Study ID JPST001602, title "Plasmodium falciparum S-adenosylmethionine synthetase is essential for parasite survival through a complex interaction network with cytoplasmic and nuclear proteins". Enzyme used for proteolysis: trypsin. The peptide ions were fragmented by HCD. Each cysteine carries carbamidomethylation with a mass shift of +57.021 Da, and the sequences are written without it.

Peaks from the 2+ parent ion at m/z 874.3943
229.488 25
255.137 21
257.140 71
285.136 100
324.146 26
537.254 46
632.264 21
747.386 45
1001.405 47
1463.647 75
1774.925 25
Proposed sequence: HFSEQEDQPISDTSK 60%
Neutral mass: 1746.774 Da
Peak identities: b2 = 285.14, y13 = 1463.65, a2 = 257.14, b8 = 1001.41, y5 = 537.25, y7 = 747.39